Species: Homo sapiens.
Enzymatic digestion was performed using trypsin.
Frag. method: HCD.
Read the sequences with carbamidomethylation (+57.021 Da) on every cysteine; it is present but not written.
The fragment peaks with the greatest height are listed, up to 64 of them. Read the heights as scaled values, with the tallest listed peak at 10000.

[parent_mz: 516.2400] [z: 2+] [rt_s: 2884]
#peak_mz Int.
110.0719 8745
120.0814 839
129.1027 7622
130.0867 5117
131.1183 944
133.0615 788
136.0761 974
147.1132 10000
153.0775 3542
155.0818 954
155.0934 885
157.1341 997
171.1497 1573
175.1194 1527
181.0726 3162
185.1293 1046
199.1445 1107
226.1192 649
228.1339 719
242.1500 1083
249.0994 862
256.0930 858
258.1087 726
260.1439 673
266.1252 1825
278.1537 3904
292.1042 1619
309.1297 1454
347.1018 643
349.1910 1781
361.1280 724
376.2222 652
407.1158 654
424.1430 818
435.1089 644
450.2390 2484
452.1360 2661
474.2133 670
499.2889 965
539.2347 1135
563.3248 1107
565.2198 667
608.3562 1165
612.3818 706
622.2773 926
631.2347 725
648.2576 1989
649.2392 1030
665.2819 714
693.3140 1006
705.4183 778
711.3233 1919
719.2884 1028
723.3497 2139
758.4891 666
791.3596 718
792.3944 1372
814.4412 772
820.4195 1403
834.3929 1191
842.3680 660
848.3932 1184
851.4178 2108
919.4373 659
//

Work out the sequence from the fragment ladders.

With m/z 516.2400 and charge 2+, the precursor has a neutral mass of 1030.465 Da.

y series read C-terminus first; origin at water plus a proton (19.018):
y1 147.1132: +128.0954 = K
y2 278.1537: +131.0405 = M
y3 349.1910: +71.0373 = A
y4 450.2390: +101.0480 = T
y5 563.3248: +113.0858 = L/I
y6 723.3497: +160.0249 = C(+57.02)
y7 851.4178: +128.0681 = Q
The last y ion falls 180.05 short of MH+, which corresponds to H with the terminal +43.01

Series: b; read from: N-terminus; start: a proton (1.007):
b1 181.0726: +180.0653 = H with the terminal +43.01
b2 309.1297: +128.0571 = Q

The match is the peptide [Carbamyl]-HQCITAMK. Its calculated mass is 1030.469 Da. These steps cannot tell L from I.

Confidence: 90%
Matched peaks: y1 = 147.1132; Imm-H = 110.0719; y1-18 = 129.1027; y1-17 = 130.0867; y2 = 278.1537; a1 = 153.0775; b1 = 181.0726; b3-17 = 452.1360; y4 = 450.2390; y6 = 723.3497; y7 = 851.4178; y3 = 349.1910; b2-17 = 292.1042; b2 = 309.1297; y7-17 = 834.3929; y5 = 563.3248; b5-18 = 665.2819; y2-18 = 260.1439; b4-17 = 565.2198